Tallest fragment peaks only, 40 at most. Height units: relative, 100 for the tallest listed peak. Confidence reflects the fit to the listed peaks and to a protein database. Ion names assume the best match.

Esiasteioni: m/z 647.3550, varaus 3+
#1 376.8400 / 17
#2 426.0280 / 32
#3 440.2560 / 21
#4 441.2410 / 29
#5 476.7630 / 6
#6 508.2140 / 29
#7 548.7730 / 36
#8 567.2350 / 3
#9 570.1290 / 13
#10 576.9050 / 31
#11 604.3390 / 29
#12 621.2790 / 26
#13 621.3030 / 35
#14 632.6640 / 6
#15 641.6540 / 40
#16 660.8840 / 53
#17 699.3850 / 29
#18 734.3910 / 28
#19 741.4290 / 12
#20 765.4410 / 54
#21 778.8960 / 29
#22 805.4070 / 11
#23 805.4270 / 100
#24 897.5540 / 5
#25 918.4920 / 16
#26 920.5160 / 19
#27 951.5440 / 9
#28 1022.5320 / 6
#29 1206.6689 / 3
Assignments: 805.4270 y7+ | 765.4410 b7+ | 621.3030 y5+ | 508.2140 y4+ | 441.2410 b4-NH3+ | 734.3910 y6+ | 440.2560 b4-H2O+ | 918.4920 y8+ | 1022.5320 b10+ | 1206.6689 b12+
What it could be:
1. TDKLPPLGEALALLDM(+15.99)AR (highly likely)
Modifications: oxidation on M16 | Elemental formula: C85H146N22O27S | Cleavages seen: 6 of 17 | From protein: Uncharacterized protein (CHLRE_16g695050v5, A0A2K3CS97) | Location: 215-232 | Measured neutral mass: 1939.043 Da

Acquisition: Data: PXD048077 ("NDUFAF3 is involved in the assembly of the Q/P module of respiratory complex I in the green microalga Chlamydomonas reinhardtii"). The biological material was derived from Chlamydomonas reinhardtii. Recorded for this sample: material: purified mitochondria; extract: immunoprecipitation eluate. Enzyme used for proteolysis: trypsin. Spectra from Q Exactive.